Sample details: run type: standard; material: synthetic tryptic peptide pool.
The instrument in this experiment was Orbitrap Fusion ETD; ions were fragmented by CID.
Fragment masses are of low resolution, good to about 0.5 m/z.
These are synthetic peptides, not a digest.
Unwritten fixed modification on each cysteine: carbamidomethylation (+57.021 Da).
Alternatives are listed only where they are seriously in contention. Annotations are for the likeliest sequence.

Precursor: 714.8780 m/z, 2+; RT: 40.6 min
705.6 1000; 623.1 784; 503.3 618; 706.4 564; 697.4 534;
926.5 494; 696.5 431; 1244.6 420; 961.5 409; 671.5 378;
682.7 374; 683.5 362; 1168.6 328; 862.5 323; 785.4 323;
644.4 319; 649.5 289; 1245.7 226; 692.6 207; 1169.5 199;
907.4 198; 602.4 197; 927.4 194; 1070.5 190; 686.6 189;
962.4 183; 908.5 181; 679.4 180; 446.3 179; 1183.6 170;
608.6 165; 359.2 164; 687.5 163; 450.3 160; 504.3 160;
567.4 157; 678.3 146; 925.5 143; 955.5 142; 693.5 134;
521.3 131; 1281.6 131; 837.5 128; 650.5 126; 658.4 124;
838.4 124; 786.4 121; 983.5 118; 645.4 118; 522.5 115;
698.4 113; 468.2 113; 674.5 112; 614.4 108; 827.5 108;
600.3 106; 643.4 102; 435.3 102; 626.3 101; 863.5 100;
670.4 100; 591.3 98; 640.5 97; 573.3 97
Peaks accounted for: y3 +SPR = 359.2; y4 +S = 446.3; y5 +G = 503.3; y6 +V = 602.4; y8 +M[Oxidation]L = 862.5; y9 +V = 961.5; y12 +PSV = 1244.6; y12++ = 623.1; y13++ +P = 671.5; b5 = 468.2; b6 +V = 567.4; b8 +M[Oxidation]L = 827.5; b9 +V = 926.5; b10 +G = 983.5; b11 +S = 1070.5; b5-H2O = 450.3; a10 = 955.5; p-H2O++ = 705.6; y5 M+1 = 504.3; y8 M+1 = 863.5; b9 M+1 = 927.4; y9 M+1 = 962.4; y12 M+1 = 1245.7
Top candidate: SPPSVVM[Oxidation]LVGSSPR
Probability: 0.99
PTMs: oxidation on M7
Elemental formula: C61H105N17O20S
Theoretical neutral mass: 1427.7443 Da
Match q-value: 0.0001
Neutral mass: 1427.741 Da
Residues whose order the peaks leave open: P3-V5, M7-L8, S12-R14